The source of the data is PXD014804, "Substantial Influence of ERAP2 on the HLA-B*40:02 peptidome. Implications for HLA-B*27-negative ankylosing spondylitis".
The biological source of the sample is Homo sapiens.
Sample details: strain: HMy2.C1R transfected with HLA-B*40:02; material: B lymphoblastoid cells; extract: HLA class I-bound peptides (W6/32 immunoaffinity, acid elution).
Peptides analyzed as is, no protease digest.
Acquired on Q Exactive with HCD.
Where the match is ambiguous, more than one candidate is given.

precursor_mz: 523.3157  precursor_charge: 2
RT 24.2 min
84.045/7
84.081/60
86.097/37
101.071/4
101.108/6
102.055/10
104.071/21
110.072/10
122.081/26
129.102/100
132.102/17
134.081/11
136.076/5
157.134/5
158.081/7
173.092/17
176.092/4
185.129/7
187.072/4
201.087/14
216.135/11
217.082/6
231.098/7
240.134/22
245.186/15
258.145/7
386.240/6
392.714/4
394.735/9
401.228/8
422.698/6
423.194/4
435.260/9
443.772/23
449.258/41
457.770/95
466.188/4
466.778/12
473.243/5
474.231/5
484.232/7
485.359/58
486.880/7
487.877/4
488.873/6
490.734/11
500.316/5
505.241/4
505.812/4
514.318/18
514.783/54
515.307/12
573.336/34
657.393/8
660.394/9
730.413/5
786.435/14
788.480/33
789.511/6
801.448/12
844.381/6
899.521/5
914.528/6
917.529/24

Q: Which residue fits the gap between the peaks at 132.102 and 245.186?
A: gap=113.084; residue=leucine or isoleucine (L/I); residue mass=113.084

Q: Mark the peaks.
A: 132.10 -> y1 +L, 245.19 -> y2 +L, 660.39 -> y6, 917.53 -> y8 +EK, 258.15 -> b2 +KE, 386.24 -> b3 +K, 730.41 -> b6 +SKE, 801.45 -> b7 +A, 401.23 -> b7++, 914.53 -> b8 +L, 457.77 -> b8++, 899.52 -> y8-H2O, 240.13 -> b2-H2O, 392.71 -> b7-NH3++, 449.26 -> b8-NH3++, 101.11 -> a1, 84.05 -> Imm-E-H2O, 84.08 -> Imm-K-NH3, 86.10 -> Imm-L/I, 102.06 -> Imm-E

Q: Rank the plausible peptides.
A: {"KEKSKEALL": "almost certain, 99%"}